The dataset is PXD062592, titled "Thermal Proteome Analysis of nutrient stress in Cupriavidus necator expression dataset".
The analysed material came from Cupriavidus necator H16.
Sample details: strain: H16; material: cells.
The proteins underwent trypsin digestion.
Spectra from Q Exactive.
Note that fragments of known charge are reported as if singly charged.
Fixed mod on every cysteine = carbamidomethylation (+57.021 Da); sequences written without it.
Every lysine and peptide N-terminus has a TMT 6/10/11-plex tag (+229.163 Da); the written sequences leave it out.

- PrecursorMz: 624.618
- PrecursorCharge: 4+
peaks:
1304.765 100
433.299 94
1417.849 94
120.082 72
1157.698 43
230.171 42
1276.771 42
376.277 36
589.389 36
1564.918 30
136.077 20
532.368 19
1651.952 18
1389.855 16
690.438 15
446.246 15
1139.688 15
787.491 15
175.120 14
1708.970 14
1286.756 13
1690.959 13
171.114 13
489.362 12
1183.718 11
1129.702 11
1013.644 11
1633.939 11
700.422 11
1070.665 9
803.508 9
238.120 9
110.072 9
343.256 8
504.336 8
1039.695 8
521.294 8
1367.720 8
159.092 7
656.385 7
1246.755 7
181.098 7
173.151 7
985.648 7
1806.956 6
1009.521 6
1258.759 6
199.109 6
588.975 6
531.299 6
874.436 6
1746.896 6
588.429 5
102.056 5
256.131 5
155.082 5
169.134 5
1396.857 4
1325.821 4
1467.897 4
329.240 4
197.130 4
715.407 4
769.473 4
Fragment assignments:
m/z 120.082: F immonium
m/z 155.082: int GP
m/z 171.114: int IG
m/z 181.098: int PT-H2O
m/z 199.109: int PT
m/z 230.171: tag ion
m/z 238.120: int GPT-H2O
m/z 256.131: int GPT
m/z 376.277: y1
m/z 433.299: y2
m/z 446.246: b2
m/z 531.299: y9-NH3 2+
m/z 532.368: y3
m/z 589.389: y4
m/z 690.438: y5
m/z 700.422: b9-H2O 2+
m/z 769.473: y6-H2O
m/z 787.491: y6
m/z 803.508: b3
m/z 985.648: a5
m/z 1013.644: b5
m/z 1070.665: b6
m/z 1129.702: a7
m/z 1139.688: b7-H2O
m/z 1157.698: b7
m/z 1276.771: a8
m/z 1286.756: b8-H2O
m/z 1304.765: b8
m/z 1389.855: a9
m/z 1417.849: b9
m/z 1564.918: b10
m/z 1633.939: b11-H2O
m/z 1651.952: b11
m/z 1690.959: b12-H2O
m/z 1708.970: b12
Best hit: TDKPIGSFLFSGPTGVGK 99%
Molecular formula: C107[13C]12H190N23[15N]3O31
Theoretical neutral mass: 2494.4404 Da
Intensity explained: 80%
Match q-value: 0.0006
Protein match: ATP-dependent Clp protease ATP-binding subunit ClpA (clpA, Q0K794)
Position in protein: 485-502
Protein's organism: Cupriavidus necator
Measured neutral mass: 2494.443 Da
Order not shown by the fragments: T1-D2, P4-I5